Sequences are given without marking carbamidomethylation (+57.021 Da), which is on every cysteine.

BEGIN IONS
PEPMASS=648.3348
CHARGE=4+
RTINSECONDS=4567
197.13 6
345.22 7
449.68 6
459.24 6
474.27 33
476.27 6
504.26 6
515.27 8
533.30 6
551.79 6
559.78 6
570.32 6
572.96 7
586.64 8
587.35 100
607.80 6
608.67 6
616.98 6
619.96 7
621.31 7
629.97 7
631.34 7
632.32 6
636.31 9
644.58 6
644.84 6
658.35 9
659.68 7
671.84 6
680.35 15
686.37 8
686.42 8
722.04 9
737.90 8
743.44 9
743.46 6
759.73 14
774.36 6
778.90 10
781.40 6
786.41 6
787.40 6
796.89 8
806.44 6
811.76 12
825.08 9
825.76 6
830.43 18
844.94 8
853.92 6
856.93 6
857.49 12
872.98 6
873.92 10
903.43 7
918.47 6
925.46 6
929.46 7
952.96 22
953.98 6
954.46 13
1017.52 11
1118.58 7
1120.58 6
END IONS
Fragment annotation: y3 +GIR 345.22, y4 +E 474.27, y5 +L 587.35, y6 +V 686.42, y7 +G 743.44, y8 +N 857.49, y9 +C 1017.52, y10 +T 1118.58, y10++ 559.78, y17+++ 659.68, y23+++ 830.43, b13++ 680.35, b15++ +LT 787.40, b18++ +CNG 952.96, y5-NH3 570.32, y11-NH3++ 607.80, b13-NH3++ 671.84, b15-NH3++ 778.90
Possible sequences:
1. TGGVLDAHLVMHQLTCNGVLEGIR: probable
Modifications: only the fixed ones
Molecular formula: C110H184N34O34S2
Matched intensity: 47%
Cleavages seen: 11 of 23
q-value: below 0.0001
Measured neutral mass: 2589.310 Da
Stretches of unproven order: G2-A7, H8-Q13, G22-R24

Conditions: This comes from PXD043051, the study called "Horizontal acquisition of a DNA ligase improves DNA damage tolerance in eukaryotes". This sample is of Adineta vaga origin. Sample conditions: material: whole animal soluble protein extract. Proteolytic enzyme: trypsin. MS/MS acquired on timsTOF Pro.